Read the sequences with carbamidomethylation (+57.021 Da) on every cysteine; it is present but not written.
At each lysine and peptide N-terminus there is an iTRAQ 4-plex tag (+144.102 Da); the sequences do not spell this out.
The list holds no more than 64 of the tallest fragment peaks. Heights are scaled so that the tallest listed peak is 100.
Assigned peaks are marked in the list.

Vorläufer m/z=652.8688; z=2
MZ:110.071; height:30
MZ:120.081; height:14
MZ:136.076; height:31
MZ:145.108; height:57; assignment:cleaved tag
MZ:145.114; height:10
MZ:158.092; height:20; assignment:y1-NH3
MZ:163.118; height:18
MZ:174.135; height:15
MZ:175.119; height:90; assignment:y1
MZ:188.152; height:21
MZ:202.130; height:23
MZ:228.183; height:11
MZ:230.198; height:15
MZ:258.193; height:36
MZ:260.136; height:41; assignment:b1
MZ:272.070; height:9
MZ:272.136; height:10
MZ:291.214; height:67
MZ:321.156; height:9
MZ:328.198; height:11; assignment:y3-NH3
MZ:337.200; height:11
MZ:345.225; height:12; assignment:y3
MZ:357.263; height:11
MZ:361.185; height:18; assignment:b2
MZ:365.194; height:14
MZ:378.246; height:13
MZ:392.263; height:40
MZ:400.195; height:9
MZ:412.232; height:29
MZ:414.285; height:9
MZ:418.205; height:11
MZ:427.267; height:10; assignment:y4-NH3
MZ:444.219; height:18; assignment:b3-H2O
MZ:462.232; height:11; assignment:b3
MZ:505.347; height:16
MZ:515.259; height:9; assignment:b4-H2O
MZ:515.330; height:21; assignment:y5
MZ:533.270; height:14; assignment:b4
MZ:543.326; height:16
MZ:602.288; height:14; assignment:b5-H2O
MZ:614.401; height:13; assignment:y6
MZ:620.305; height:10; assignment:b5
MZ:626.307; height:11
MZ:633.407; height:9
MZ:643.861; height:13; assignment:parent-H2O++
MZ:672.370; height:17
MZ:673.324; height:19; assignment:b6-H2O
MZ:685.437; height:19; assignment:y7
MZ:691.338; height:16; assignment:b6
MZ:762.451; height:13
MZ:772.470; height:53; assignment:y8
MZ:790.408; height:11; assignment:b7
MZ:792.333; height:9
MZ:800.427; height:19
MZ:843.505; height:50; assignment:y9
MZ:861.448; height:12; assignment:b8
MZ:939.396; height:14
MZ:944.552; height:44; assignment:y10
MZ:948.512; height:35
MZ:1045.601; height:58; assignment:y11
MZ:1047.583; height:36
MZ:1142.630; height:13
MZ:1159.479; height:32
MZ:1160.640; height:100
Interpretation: DTTASAVAVGLR [0.99]
Elemental formula: C52[13C]3H97N16[15N]O19
Explained intensity: 45%
Bonds covered: 10 of 11
Organism: Mus musculus
Observed mass: 1303.723 Da
Order taken from the database: G10-L11

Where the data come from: The sample analysed here came from Mus musculus. Sample conditions: material: sperm; itraq mix: Cmtm4 knockout and wild type. Digest: trypsin. The measurements were made on Q Exactive.